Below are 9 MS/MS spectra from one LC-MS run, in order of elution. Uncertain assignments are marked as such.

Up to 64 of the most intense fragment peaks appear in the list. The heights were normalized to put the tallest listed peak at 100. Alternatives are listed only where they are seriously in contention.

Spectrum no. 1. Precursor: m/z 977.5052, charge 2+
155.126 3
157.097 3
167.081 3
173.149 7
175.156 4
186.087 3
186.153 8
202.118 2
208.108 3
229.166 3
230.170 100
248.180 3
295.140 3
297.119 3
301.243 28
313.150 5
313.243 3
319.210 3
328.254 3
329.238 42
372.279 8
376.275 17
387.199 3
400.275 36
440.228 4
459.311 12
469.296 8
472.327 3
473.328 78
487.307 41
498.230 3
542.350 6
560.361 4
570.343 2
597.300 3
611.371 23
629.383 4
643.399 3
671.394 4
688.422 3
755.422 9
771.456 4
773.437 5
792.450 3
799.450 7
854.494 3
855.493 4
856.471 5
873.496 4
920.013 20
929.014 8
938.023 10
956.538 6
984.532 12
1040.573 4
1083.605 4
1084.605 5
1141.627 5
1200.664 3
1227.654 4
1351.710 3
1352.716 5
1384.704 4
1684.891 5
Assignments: intact tag = 230.170, y2 = 473.328, b1 = 329.238, b3 = 487.307, b2 = 400.275, a1 = 301.243, y1 = 376.275, b8 = 984.532, a3 = 459.311, a2 = 372.279, b3-H2O = 469.296, b6 = 799.450, y3-H2O = 542.350, a8 = 956.538, b9 iso1 = 1084.605, y6-H3PO4 = 773.437, b7 = 856.471, PSQ internal = 313.150, b9 = 1083.605, y4-H3PO4 = 629.383, b11 = 1227.654, b5 = 671.394, a6 = 771.456, y3 = 560.361, PSQGQ internal = 498.230, PSQGQV internal = 597.300, PSQ-H2O internal = 295.140, VG internal = 157.097, a5 = 643.399, QG internal = 186.087
Interpretation: [TMT6plex]-VASPSQGQVGSS[Phospho]SPK[TMT6plex] (confidence 55%) / [TMT6plex]-VASPSQGQVGSSS[Phospho]PK[TMT6plex] (confidence 40%)
These differ only in where the modification sits.

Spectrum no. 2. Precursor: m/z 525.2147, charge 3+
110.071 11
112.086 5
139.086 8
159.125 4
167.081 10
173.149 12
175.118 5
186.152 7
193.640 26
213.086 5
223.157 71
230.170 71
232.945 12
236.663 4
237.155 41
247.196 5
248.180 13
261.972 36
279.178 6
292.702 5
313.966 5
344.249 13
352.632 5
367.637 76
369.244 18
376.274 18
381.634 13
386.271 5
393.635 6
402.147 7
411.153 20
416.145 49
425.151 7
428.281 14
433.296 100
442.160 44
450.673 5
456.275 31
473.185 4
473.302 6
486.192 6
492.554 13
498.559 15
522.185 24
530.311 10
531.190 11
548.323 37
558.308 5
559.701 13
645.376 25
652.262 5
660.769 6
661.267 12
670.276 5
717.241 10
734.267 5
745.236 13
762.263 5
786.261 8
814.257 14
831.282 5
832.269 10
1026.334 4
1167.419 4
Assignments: intact tag = 230.170, p-H3PO4+++ = 492.554, y1 = 175.118, imm R-NH3 = 112.086
Interpretation: [TMT6plex]-SS[Phospho]GIS[Phospho]PC[Carbamidomethyl]FSSR (confidence 15%) / [TMT6plex]-SSGIS[Phospho]PC[Carbamidomethyl]FS[Phospho]SR (confidence 15%) / [TMT6plex]-SSGIS[Phospho]PC[Carbamidomethyl]FSS[Phospho]R (confidence 10%) / [TMT6plex]-S[Phospho]SGIS[Phospho]PC[Carbamidomethyl]FSSR (confidence 10%) / something unlisted (confidence 50%)
These differ only in where the modification sits.

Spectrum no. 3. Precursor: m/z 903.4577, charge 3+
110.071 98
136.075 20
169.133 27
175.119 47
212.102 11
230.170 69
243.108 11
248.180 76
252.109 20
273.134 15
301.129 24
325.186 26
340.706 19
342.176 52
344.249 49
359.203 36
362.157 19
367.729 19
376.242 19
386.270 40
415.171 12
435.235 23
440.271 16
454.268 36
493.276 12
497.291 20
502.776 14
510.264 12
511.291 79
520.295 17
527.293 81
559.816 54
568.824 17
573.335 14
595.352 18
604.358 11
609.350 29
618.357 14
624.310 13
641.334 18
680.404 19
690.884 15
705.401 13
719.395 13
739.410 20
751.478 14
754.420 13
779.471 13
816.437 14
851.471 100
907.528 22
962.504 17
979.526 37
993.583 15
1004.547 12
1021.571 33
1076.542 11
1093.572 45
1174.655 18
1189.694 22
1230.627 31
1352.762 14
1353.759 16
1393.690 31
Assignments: y8 = 851.471, imm H = 110.071, y5 = 527.293, b8-H3PO4++ = 511.291, intact tag = 230.170, b9-H3PO4++ = 559.816, y3-NH3 = 342.176, y1 = 175.119, y10 = 1093.572, b1 = 386.270, y9 = 979.526, y3 = 359.203, b7-H3PO4++ = 454.268, b8-H3PO4 = 1021.571, y12 = 1393.690, y11 = 1230.627, b10-H3PO4++ = 609.350, PLN internal = 325.186, YH internal = 301.129, b7-H3PO4 = 907.528, HN internal = 252.109, imm Y = 136.075, b5-H3PO4++ = 340.706, b5-H3PO4 = 680.404, y6 = 641.334, y9-NH3 = 962.504, b11-H3PO4++ = 690.884, YH-CO internal = 273.134, b13-H3PO4++ = 816.437, y6-NH3 = 624.310, b6-H3PO4 = 779.471, y7 = 754.420, y5-NH3 = 510.264, PLNPA internal = 493.276, YHN internal = 415.171, y10-NH3 = 1076.542, NP internal = 212.102, QN internal = 243.108
Interpretation: [TMT6plex]-RPAGS[Phospho]VQNPVYHNQPLNPAPSR (confidence 99%)
Modified residues: a TMT 6/10/11-plex tag on the N-terminus and phosphorylation on S5
Molecular formula: C112[13C]4H184N36[15N]O36P
Calculated mass: 2707.3547 Da
Error: -1.3 ppm
Order not fixed by the main ion series: P2-V10, P18-A19, P20-S21

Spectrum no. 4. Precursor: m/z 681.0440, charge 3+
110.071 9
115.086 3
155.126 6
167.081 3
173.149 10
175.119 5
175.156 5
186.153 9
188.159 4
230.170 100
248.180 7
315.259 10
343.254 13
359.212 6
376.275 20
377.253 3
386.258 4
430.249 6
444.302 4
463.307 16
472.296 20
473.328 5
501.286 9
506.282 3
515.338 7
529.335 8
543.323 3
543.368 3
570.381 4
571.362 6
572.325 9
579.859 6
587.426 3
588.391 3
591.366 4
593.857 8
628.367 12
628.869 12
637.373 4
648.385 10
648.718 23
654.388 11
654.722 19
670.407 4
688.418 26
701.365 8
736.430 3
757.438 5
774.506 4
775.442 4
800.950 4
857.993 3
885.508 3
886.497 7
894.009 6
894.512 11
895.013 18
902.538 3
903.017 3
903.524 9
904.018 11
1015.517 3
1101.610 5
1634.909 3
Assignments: intact tag = 230.170, y4 = 688.418, p-H3PO4+++ iso1 = 648.718, b2 = 472.296, y1 = 376.275, y2 = 463.307, b1 = 343.254, b7-H3PO4++ iso1 = 628.869, b7-H3PO4++ = 628.367, p-H3PO4+++ = 648.385, a1 = 315.259, b5++ = 529.335, b6++ = 593.857, b3 = 571.362, y5-H3PO4 = 757.438, y3 = 591.366, y4-H2O = 670.407, a2 = 444.302, y10-H3PO4++ = 800.950, y9-H3PO4++ = 736.430, a3 = 543.368, y7-H3PO4 = 1015.517
Interpretation: [TMT6plex]-IEVK[TMT6plex]EES[Phospho]PQSK[TMT6plex] (confidence 99%)
Modified residues: a TMT 6/10/11-plex tag on the N-terminus, a TMT 6/10/11-plex tag on K4, phosphorylation on S7 and a TMT 6/10/11-plex tag on K11
Molecular formula: C78[13C]12H153N17[15N]3O30P
Calculated mass: 2040.1113 Da
Error: -0.5 ppm
Order not fixed by the main ion series: K4-E5

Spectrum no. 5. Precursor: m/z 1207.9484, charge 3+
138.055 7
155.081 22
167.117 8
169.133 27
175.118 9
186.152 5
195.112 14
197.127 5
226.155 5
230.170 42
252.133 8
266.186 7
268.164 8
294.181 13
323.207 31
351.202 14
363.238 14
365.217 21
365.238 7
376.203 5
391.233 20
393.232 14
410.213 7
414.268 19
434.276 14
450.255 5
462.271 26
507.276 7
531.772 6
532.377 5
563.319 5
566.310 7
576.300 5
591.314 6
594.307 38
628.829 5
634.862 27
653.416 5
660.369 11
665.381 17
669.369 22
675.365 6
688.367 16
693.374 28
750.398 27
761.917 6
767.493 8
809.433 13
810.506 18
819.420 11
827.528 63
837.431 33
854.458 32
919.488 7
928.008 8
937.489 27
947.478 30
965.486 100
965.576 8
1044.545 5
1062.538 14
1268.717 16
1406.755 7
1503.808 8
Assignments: b8 = 965.486, y5 = 827.528, intact tag = 230.170, b4 = 594.307, b7 = 837.431, b8-H2O = 947.478, b5 = 693.374, a8 = 937.489, y9++ = 634.862, b6 = 750.398, PV-CO internal = 169.133, PPPVA internal = 462.271, PG internal = 155.081, y10-H3PO4++ = 669.369, PPVA internal = 365.217, PPPV internal = 391.233, y5++ = 414.268, y5-NH3 = 810.506, a5 = 665.381, y9 = 1268.717, PP internal = 195.112, PGPV internal = 351.202, b9 = 1062.538, b1 = 393.232, PPV internal = 294.181, a7 = 809.433, b7-H2O = 819.420, y1 = 175.118, PP-CO internal = 167.117, PVA internal = 268.164, PGP internal = 252.133, a4 = 566.310, b3 = 507.276, a1 = 365.238, b5-H2O = 675.365, PPVAPE internal = 591.314, PPTK[TMT6plex] internal = 653.416, b4-H2O = 576.300, y2 = 532.377, PV internal = 197.127, b2 = 450.255
Interpretation: [TMT6plex]-YGGSVGSQPPPVAPEPGPVPSS[Phospho]PSQEPPTK[TMT6plex]R (confidence 85%) / something unlisted (confidence 15%)
Modified residues: a TMT 6/10/11-plex tag on the N-terminus, phosphorylation on S22 and a TMT 6/10/11-plex tag on K30
Molecular formula: C152[13C]8H252N39[15N]2O52P
Calculated mass: 3620.8282 Da
Error: -1.3 ppm
Order not fixed by the main ion series: P10-S22, P23-E26, P27-T29

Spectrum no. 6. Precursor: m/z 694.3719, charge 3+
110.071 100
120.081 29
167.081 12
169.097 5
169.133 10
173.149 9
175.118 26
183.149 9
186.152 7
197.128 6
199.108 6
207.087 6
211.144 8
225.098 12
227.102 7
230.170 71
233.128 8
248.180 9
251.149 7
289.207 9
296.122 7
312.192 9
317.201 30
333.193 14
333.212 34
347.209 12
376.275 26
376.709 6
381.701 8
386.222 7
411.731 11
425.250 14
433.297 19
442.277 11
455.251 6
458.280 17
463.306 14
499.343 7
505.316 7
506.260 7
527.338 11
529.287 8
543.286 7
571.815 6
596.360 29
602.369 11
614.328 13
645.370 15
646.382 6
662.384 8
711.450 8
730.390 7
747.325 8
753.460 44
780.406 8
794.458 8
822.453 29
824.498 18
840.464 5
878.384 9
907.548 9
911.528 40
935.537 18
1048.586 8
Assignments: imm H = 110.071, intact tag = 230.170, y7 = 753.460, y9 = 911.528, b1 = 317.201, b4-H3PO4 = 596.360, b6-H3PO4 = 822.453, y1 = 175.118, b7-H3PO4 = 935.537, y8 = 824.498, y4-NH3 = 425.250, HS internal = 225.098, b3 = 527.338, y4 = 442.277, PV-CO internal = 169.133, PLT internal = 312.192, a1 = 289.207, PI-CO internal = 183.149, y10 = 1048.586, PI internal = 211.144, LH internal = 251.149, a3 = 499.343, PE internal = 227.102, PV internal = 197.128, TP internal = 199.108, HS-H2O internal = 207.087, AP internal = 169.097
Interpretation: [TMT6plex]-SPIS[Phospho]PELHSAPLTPVAR (confidence 99%)
Modified residues: a TMT 6/10/11-plex tag on the N-terminus and phosphorylation on S4
Molecular formula: C87[13C]4H151N23[15N]O29P
Calculated mass: 2080.0921 Da
Error: +0.9 ppm
Order not fixed by the main ion series: P2-I3, S4-L7, P11-T13, P14-A16

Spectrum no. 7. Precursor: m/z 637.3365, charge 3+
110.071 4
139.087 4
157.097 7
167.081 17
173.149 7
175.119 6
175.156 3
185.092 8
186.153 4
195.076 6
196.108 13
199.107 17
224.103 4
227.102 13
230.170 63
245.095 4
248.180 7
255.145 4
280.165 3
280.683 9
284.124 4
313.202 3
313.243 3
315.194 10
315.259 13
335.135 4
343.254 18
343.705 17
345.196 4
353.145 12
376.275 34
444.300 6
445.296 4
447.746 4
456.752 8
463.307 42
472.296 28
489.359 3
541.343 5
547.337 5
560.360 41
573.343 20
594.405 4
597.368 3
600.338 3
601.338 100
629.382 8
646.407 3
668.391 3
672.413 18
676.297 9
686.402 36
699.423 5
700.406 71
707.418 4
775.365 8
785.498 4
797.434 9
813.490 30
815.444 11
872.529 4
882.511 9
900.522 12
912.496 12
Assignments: b3 = 601.338, b4 = 700.406, intact tag = 230.170, y2 = 463.307, y3 = 560.360, y5-H3PO4 = 686.402, y1 = 376.275, b5 = 813.490, b2 = 472.296, a3 = 573.343, b1 = 343.254, a4 = 672.413, PE-CO internal = 199.107, y5-H3PO4++ = 343.705, SP-H2O internal = 167.081, PE internal = 227.102, a1 = 315.259, b6 = 900.522, y7-H3PO4 = 912.496, y6-H3PO4 = 815.444, y4-H3PO4++ = 315.194, b6-H2O = 882.511, y3++ = 280.683, y7-H3PO4++ = 456.752, y4-H3PO4 = 629.382, y12-H2O++ = 775.365, SP internal = 185.092, SP-CO internal = 157.097, a2 = 444.300, PEG internal = 284.124, a5 = 785.498, a6 = 872.529, y2-H2O = 445.296
Interpretation: [TMT6plex]-IEEVLSPEGS[Phospho]PSK[TMT6plex] (confidence 99%)
Modified residues: a TMT 6/10/11-plex tag on the N-terminus, phosphorylation on S10 and a TMT 6/10/11-plex tag on K13
Molecular formula: C75[13C]8H139N16[15N]2O30P
Calculated mass: 1908.9851 Da
Error: +1.3 ppm
Order not fixed by the main ion series: P7-S10

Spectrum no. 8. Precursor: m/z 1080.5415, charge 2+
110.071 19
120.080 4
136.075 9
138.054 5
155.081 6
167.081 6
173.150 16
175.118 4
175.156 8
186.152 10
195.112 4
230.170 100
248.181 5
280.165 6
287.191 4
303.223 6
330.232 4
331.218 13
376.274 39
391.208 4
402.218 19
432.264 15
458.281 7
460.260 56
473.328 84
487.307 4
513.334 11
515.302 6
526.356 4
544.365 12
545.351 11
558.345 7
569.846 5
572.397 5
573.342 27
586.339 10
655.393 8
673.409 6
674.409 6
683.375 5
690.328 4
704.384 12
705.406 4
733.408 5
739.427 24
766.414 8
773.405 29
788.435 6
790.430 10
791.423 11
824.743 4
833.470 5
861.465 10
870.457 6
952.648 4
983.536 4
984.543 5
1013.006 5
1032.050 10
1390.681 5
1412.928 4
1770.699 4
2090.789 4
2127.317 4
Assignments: intact tag = 230.170, y2 = 473.328, b2 = 460.260, y1 = 376.274, b5-H3PO4 = 773.405, b3 = 573.342, a2 = 432.264, b1 = 331.218, b4 = 704.384, y3 = 544.365, a3 = 545.351, imm Y = 136.075, y4-H2O = 655.393, b6-H3PO4 = 870.457, a1 = 303.223, y4 = 673.409, y5 = 788.435, y3-H2O = 526.356, b7-H3PO4 = 983.536
Interpretation: [TMT6plex]-TEIMS[Phospho]PLYQDEAPK[TMT6plex] (confidence 90%) / [TMT6plex]-TEIMSPLY[Phospho]QDEAPK[TMT6plex] (confidence 10%)
These differ only in where the modification sits.
Modified residues: a TMT 6/10/11-plex tag on the N-terminus, phosphorylation on S5 and a TMT 6/10/11-plex tag on K14
Molecular formula: C87[13C]8H153N18[15N]2O32PS
Calculated mass: 2159.0627 Da
Error: +2.7 ppm
Order not fixed by the main ion series: S5-Q9

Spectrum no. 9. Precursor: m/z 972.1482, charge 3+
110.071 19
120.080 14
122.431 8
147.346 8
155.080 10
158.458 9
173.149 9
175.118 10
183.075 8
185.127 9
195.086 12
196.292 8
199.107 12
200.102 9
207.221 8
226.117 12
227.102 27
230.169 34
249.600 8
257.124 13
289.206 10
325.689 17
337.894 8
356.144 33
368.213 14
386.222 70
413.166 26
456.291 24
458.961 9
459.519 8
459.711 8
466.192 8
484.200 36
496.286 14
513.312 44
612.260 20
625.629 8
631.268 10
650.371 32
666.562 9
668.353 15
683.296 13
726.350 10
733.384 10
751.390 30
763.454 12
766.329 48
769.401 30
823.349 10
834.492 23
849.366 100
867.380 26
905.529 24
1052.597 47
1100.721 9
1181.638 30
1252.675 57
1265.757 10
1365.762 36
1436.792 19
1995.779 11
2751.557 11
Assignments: b6-H2O = 849.366, b2-H3PO4 = 386.222, y12 = 1252.675, b5 = 766.329, y10 = 1052.597, y5 = 513.312, y13 = 1365.762, b2 = 484.200, intact tag = 230.169, PEE internal = 356.144, y6 = 650.371, b6-H3PO4 = 769.401, y11 = 1181.638, PE internal = 227.102, PEEG internal = 413.166, b6 = 867.380, y4 = 456.291, y9 = 905.529, y8 = 834.492, PEEGAQ internal = 612.260, imm H = 110.071, y14 = 1436.792, y6++ = 325.689, b5-H3PO4 = 668.353, imm F = 120.080, y5-NH3 = 496.286, GAQ internal = 257.124, TP internal = 199.107, GPA internal = 226.117, y7 = 763.454, HG internal = 195.086, y1 = 175.118, PG internal = 155.080, a1 = 289.206, AL internal = 185.127, AQ internal = 200.102, b2-H2O = 466.192
Interpretation: [TMT6plex]-SS[Phospho]PGQTPEEGAQALAEFAALHGPALR (confidence 85%) / [TMT6plex]-S[Phospho]SPGQTPEEGAQALAEFAALHGPALR (confidence 10%)
These differ only in where the modification sits.
Modified residues: a TMT 6/10/11-plex tag on the N-terminus and phosphorylation on S2
Molecular formula: C121[13C]4H198N34[15N]O43P
Calculated mass: 2913.4225 Da
Error: +0.1 ppm
Order not fixed by the main ion series: S1-S2, P3-Q5, P7-Q12, P23-L25

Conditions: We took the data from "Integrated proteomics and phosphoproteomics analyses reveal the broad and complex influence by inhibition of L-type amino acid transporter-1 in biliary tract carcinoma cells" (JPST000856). Material from Homo sapiens was analysed. Sample details: strain: HuCCT1; material: biliary tract cancer cells; extract: IMAC phosphopeptide enrichment. Cleaved with trypsin. Acquisition was done on Q Exactive.